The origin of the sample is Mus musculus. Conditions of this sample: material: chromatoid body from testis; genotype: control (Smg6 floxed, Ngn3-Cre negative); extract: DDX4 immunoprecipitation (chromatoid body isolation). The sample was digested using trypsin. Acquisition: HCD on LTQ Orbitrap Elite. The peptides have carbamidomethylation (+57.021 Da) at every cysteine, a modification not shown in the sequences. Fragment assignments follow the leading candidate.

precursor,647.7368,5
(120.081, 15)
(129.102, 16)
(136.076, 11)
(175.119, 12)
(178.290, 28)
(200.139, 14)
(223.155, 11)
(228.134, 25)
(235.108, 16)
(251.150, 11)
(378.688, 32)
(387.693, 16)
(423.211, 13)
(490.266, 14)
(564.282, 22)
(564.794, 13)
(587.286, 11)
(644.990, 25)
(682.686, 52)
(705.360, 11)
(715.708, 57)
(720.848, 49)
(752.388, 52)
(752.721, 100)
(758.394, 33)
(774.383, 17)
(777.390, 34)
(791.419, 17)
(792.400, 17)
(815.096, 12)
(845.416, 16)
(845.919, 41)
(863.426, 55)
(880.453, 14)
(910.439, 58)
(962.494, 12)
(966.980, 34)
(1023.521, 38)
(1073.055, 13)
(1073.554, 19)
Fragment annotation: 175.119 -> y1 | 720.848 -> y12^2+ | 777.390 -> y13^2+ | 845.919 -> y14^2+ | 564.282 -> y14^3+ | 910.439 -> y15^2+ | 966.980 -> y16^2+ | 644.990 -> y16^3+ | 1023.521 -> y17^2+ | 682.686 -> y17^3+ | 1073.055 -> y18^2+ | 715.708 -> y18^3+ | 758.394 -> y19^3+ | 791.419 -> y20^3+ | 815.096 -> y21^3+ | 490.266 -> b4 | 705.360 -> b6 | 863.426 -> b8 | 962.494 -> b9 | 587.286 -> b5-NH3 | 774.383 -> b7-H2O | 387.693 -> b7-H2O^2+ | 845.416 -> b8-H2O | 423.211 -> b8-H2O^2+ | 200.139 -> internal-VQ-CO | 223.155 -> internal-HI-CO | 228.134 -> internal-VQ | 235.108 -> internal-AY | 251.150 -> internal-HI | 120.081 -> imm. F | 136.076 -> imm. Y | 1073.554 -> y18^2+ 13C
Ranked matches:
1) KFDVNTSAVQVLIEHIGNLDRAYEFAER, probable, 90%
Chemical formula: C144H224N40O45
Theoretical neutral mass: 3233.6469 Da
Matched intensity: 74%
Bond coverage: 13 of 27
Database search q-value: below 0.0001